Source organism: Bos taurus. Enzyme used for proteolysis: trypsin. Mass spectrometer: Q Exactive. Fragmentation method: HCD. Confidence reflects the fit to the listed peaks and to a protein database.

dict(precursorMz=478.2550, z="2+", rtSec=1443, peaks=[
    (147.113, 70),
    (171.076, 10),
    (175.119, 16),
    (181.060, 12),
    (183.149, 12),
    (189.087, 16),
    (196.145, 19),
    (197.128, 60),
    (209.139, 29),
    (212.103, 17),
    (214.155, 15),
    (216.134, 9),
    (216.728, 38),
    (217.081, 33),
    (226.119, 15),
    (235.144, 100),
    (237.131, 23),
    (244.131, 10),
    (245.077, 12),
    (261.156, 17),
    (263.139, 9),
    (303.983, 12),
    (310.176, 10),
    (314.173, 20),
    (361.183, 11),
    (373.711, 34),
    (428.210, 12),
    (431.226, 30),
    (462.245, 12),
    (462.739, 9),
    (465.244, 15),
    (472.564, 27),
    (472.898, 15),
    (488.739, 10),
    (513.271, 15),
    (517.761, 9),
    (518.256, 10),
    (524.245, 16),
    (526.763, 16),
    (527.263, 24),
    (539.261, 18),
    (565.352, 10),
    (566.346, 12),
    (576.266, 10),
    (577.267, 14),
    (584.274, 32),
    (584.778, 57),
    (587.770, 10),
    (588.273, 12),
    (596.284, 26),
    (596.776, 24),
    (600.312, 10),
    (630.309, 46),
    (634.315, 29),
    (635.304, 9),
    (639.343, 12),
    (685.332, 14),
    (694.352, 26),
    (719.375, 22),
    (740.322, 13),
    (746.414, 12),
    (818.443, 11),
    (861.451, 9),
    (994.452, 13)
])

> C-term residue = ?
The residue is lysine (K).

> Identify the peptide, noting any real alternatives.
HVEVMVNK - 0.99

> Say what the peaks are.
147.11 y1+ +K; 261.16 y2+ +N; 719.38 y6+; 818.44 y7+ +V; 237.13 b2+ +HV; 465.24 b4+ +EV; 596.28 b5+ +M; 244.13 y2-NH3+; 209.14 a2+

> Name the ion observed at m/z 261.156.
Ion y2+ is the peak at m/z 261.156: the last 2 residues (NK), charge 1+.

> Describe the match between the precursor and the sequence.
By calculation the m/z is 478.2551, which means an error of -0.3 ppm.

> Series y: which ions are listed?
y1, y2, y6 and y7.